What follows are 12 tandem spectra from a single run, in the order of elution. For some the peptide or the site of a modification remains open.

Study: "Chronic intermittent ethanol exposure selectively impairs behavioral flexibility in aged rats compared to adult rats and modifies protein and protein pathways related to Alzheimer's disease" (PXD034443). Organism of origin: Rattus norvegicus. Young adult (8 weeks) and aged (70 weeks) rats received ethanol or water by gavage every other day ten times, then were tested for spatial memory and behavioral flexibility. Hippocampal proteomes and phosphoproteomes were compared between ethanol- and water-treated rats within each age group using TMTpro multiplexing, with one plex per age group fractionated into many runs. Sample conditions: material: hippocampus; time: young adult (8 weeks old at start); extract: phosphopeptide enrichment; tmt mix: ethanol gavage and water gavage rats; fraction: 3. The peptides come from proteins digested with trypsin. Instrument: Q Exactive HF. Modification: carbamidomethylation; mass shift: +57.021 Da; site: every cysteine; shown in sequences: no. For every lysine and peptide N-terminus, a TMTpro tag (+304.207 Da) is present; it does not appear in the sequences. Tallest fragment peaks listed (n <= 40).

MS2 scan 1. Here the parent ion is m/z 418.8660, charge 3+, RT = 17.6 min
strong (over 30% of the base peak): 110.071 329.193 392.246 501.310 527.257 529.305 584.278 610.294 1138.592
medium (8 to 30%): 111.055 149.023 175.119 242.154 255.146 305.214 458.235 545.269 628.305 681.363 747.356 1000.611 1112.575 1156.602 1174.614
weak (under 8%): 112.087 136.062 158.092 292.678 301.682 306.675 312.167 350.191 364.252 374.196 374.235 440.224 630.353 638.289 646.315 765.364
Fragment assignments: 175.119 y1, 329.193 y3, 458.235 y4, 392.246 b1, 529.305 b2, 630.353 b3, 158.092 y1-NH3, 255.146 y2-NH3, 312.167 y3-NH3, 440.224 y4-H2O, 527.257 y5-H3PO4, 628.305 y6-H3PO4, 765.364 y7-H3PO4, 306.675 b3-H2O++, 350.191 b4-H3PO4++, 364.252 a1, 501.310 a2, 110.071 immonium H, 112.087 immonium R-NH3, 305.214 whole tag
Suggested sequence: SHTS[Phospho]EGPR
Confidence in the match: 85%
Lower-ranked matches: SHT[Phospho]SEGPR, 15%
These differ only in where the modification sits.
Mods: phosphorylation on S4
Calculated mass: 1253.5726 Da
Precursor error: +2.8 ppm

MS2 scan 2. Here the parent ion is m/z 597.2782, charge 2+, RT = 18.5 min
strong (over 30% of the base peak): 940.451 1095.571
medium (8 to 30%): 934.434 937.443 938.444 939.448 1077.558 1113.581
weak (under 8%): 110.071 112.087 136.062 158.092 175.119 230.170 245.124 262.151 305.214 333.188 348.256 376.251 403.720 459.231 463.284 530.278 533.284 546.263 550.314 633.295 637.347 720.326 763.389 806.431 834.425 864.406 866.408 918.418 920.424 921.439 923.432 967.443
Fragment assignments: 175.119 y1, 262.151 y2, 333.188 y3, 376.251 b1, 463.284 b2, 550.314 b3, 637.347 b4, 158.092 y1-NH3, 245.124 y2-NH3, 459.231 y5-H3PO4, 546.263 y6-H3PO4, 633.295 y7-H3PO4, 720.326 y8-H3PO4, 763.389 b6-H3PO4, 834.425 b7-H3PO4, 348.256 a1, 112.087 immonium R-NH3, 305.214 whole tag
Suggested sequence: ASSSGS[Phospho]ASR
Confidence in the match: 90%
Mods: phosphorylation on S6
Calculated mass: 1192.5410 Da
Precursor error: +0.7 ppm

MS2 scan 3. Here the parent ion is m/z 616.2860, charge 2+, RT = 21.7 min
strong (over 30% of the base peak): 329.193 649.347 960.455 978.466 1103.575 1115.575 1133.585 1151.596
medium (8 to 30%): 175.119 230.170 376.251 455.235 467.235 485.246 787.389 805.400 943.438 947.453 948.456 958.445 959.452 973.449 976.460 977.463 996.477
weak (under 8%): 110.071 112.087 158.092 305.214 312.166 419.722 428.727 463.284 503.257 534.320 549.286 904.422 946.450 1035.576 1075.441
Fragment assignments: 175.119 y1, 329.193 y3, 376.251 b1, 463.284 b2, 534.320 b3, 649.347 b4, 158.092 y1-NH3, 312.166 y3-NH3, 485.246 y5-H3PO4, 805.400 b6-H3PO4, 112.087 immonium R-NH3, 305.214 whole tag
Suggested sequence: ASADSS[Phospho]PGR
Confidence in the match: 90%
Lower-ranked matches: ASADS[Phospho]SPGR, 5%
These differ only in where the modification sits.
Mods: phosphorylation on S6
Calculated mass: 1230.5566 Da
Precursor error: +0.7 ppm
From protein: Rho GTPase-activating protein 39 (Arhgap39, A6HSD4)
Species: Rattus norvegicus

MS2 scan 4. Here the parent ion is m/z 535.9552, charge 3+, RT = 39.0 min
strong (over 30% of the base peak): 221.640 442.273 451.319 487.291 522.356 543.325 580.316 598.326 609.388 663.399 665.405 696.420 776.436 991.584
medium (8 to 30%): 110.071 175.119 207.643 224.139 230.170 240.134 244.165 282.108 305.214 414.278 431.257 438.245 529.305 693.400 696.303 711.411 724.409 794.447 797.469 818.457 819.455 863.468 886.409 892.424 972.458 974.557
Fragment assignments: 451.319 y1, 522.356 y2, 609.388 y3, 696.420 y4, 797.469 y5, 442.273 b1, 221.640 b1++, 529.305 b2, 696.303 b3, 598.326 b3-H3PO4, 711.411 b4-H3PO4, 892.424 b5-H2O, 414.278 a1, 110.071 immonium H, 305.214 whole tag
Suggested sequence: HSS[Phospho]LTSSAK
Confidence in the match: 95%
Mods: phosphorylation on S3
Calculated mass: 1604.8420 Da
Precursor error: +1.1 ppm

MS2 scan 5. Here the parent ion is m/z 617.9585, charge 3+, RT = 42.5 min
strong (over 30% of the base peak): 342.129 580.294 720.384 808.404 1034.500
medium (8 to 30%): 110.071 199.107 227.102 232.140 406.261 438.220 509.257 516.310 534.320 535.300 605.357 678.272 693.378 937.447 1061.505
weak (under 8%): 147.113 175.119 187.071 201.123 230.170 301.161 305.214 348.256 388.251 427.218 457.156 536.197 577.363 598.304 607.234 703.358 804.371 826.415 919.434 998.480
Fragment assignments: 175.119 y1, 232.140 y2, 536.197 y4, 607.234 y5, 678.272 y6, 406.261 b1, 534.320 b2, 605.357 b3, 720.384 b4, 1061.505 b7, 301.161 y3-H3PO4, 438.220 y4-H3PO4, 509.257 y5-H3PO4, 580.294 y6-H3PO4, 693.378 y7-H3PO4, 808.404 y8-H3PO4, 937.447 y9-H3PO4, 1034.500 y10-H3PO4, 516.310 b2-H2O, 703.358 b4-NH3, 577.363 a3, 187.071 int(AD), 199.107 int(PE-CO), 227.102 int(PE), 342.129 int(DPE), 457.156 int(DPED), 110.071 immonium H, 305.214 whole tag
Suggested sequence: TQADPEDIAAHS[Phospho]GR
Confidence in the match: 99%
Mods: phosphorylation on S12
Calculated mass: 1850.8485 Da
Precursor error: +2.8 ppm

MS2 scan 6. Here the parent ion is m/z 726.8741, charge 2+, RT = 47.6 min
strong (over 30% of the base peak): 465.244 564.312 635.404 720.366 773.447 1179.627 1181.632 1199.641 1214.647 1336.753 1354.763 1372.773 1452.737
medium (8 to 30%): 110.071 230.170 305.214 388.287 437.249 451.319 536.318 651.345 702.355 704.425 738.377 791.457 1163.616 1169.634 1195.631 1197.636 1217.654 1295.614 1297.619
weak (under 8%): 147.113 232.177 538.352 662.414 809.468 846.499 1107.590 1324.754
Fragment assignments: 451.319 y1, 538.352 y2, 635.404 y3, 465.244 b1, 564.312 b2, 651.345 b3, 704.425 y4-H3PO4, 791.457 y5-H3PO4, 720.366 b4-H3PO4, 437.249 a1, 536.318 a2, 1452.737 precursor, 305.214 whole tag
Suggested sequence: CVSS[Phospho]PSK
Confidence in the match: 99%
Mods: phosphorylation on S4
Calculated mass: 1451.7341 Da
Precursor error: -0.3 ppm
From protein: Fibroblast growth factor 13 (Fgf13, Q9ERW3)
Species: Rattus norvegicus

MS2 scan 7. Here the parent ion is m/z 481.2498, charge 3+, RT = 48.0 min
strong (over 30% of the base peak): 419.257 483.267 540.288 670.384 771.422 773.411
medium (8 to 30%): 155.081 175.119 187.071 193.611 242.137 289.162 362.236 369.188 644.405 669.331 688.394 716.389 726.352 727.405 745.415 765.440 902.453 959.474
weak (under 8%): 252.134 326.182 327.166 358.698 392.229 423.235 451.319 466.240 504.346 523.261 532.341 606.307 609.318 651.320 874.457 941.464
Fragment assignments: 175.119 y1, 193.611 y4++, 483.267 y5, 242.137 y5++, 726.352 y7, 716.389 b4, 959.474 b6, 369.188 y4-NH3, 466.240 y5-NH3, 941.464 b6-H2O, 688.394 a4
Suggested sequence: EAPNQDPGGPR
Confidence in the match: 90%
Mods: only the fixed ones
Calculated mass: 1440.7282 Da
Precursor error: -0.4 ppm
From protein: tRNA-dihydrouridine(20) synthase [NAD(P)+]-like (Dus2, A6IYV4)
Species: Rattus norvegicus

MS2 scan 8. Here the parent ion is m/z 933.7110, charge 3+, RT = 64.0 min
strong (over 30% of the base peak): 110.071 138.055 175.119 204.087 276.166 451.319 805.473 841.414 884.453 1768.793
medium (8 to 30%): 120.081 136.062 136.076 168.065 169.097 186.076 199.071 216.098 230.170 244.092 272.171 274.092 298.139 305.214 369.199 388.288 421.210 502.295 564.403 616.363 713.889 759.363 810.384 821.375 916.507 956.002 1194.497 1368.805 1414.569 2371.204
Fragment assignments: 175.119 y1, 276.166 y2, 821.375 y8, 1414.569 y13, 1194.497 y11-H2O, 502.295 b2-H3PO4, 110.071 immonium H, 120.081 immonium F, 305.214 whole tag
Suggested sequence: QS[Phospho]PDEFCHSDFEDASQGSDTR
Confidence in the match: 90%
Mods: phosphorylation on S2
Calculated mass: 2798.1088 Da
Precursor error: +0.9 ppm
From protein: Potassium channel tetramerization domain containing 16 (Kctd16, A0ABK0M5I7)
Species: Rattus norvegicus

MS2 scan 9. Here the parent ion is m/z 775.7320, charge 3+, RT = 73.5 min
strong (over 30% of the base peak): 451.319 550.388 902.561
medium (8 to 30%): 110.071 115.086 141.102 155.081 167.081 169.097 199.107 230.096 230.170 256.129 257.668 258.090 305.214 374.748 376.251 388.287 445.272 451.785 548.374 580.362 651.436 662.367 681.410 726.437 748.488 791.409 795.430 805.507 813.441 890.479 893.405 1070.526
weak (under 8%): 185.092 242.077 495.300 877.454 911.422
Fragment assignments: 451.319 y1, 550.388 y2, 651.436 y3, 748.488 y4, 374.748 y4++, 805.507 y5, 902.561 y6, 451.785 y6++, 495.300 y7++, 376.251 b1, 911.422 b6, 445.272 b2-H3PO4, 813.441 b6-H3PO4, 893.405 b6-H2O, 1070.526 b8-H3PO4, 141.102 int(PA-CO), 155.081 int(PG), 167.081 int(PS-H2O), 169.097 int(PA), 185.092 int(PS), 199.107 int(PT), 230.096 int(PC-CO), 256.129 int(PAS), 258.090 int(PC), 305.214 whole tag
Suggested sequence: AS[Phospho]PPSSPCPASPGPTVK
Confidence in the match: 90%
Lower-ranked matches: ASPPSS[Phospho]PCPASPGPTVK, 5%
These differ only in where the modification sits.
Mods: phosphorylation on S2
Calculated mass: 2324.1733 Da
Precursor error: +0.4 ppm
From protein: Solute carrier family 7 (Cationic amino acid transporter, y+ system), member 4 (Slc7a4, F7FP86)
Species: Rattus norvegicus

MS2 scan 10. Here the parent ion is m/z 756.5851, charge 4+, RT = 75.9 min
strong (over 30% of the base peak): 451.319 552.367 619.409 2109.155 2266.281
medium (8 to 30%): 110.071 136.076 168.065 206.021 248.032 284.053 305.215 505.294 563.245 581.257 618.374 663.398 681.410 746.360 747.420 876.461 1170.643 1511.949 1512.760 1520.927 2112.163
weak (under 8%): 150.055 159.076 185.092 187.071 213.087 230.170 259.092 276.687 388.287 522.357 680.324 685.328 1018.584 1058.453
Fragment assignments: 451.319 y1, 552.367 y2, 276.687 y2++, 681.410 y3, 505.294 b2, 618.374 b3, 747.420 b4, 876.461 b5, 663.398 y3-H2O, 1058.453 b16-H3PO4++, 110.071 immonium H, 305.215 whole tag
Suggested sequence: AELEEM[Oxidation]EETHPS[Phospho]DEEGEETK
Confidence in the match: 60%
Lower-ranked matches: AELEEM[Oxidation]EET[Phospho]HPSDEEGEETK, 30%
These differ only in where the modification sits.

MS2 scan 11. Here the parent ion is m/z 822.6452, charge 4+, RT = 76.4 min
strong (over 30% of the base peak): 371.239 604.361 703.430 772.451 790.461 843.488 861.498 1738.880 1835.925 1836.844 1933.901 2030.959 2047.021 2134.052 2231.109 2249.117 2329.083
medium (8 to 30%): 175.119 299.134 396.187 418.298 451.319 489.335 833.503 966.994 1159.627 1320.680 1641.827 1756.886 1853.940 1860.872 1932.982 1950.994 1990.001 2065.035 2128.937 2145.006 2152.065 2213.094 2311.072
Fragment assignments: 175.119 y1, 371.239 y3, 2128.937 y19, 418.298 b1, 489.335 b2, 604.361 b3, 703.430 b4, 790.461 b5, 861.498 b6, 1159.627 b10, 1836.844 y17-H3PO4, 1933.901 y18-H3PO4, 2030.959 y19-H3PO4, 2145.006 y21-H3PO4, 2329.083 y23-H3PO4, 772.451 b5-H2O, 843.488 b6-H2O, 833.503 a6, 299.134 int(PSGG), 396.187 int(PSGGP)
Suggested sequence: LADVSAPSGGPPPPHS[Phospho]PYSGPPSRGS[Phospho]PVR
Confidence in the match: 25%
Lower-ranked matches: LADVSAPSGGPPPPHS[Phospho]PYS[Phospho]GPPSRGSPVR, 15%; LADVSAPSGGPPPPHS[Phospho]PYSGPPS[Phospho]RGSPVR, 15%; LADVSAPSGGPPPPHSPYSGPPS[Phospho]RGS[Phospho]PVR, 10%; none of these, 35%
These differ only in where the modification sits.

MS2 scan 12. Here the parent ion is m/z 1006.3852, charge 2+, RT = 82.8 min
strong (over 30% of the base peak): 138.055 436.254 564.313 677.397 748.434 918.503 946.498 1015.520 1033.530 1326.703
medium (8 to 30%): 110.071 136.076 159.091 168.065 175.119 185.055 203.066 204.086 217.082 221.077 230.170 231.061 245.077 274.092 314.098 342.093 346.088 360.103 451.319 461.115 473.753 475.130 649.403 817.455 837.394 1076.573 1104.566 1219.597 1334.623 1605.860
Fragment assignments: 221.077 y2, 436.254 b1, 564.313 b2, 677.397 b3, 748.434 b4, 203.066 y2-H2O, 817.455 b5-H3PO4, 946.498 b6-H3PO4, 1033.530 b7-H3PO4, 1104.566 b8-H3PO4, 1219.597 b9-H3PO4, 1334.623 b10-H3PO4, 649.403 a3, 217.082 int(ES), 231.061 int(DD), 245.077 int(DE), 342.093 int(DDE-H2O), 346.088 int(DDD), 360.103 int(DDE), 461.115 int(DDDD), 475.130 int(DDDE)
Suggested sequence: MQLAS[Phospho]ESADDDDEDS
Confidence in the match: 95%
Mods: phosphorylation on S5
Calculated mass: 2010.7574 Da
Precursor error: -0.8 ppm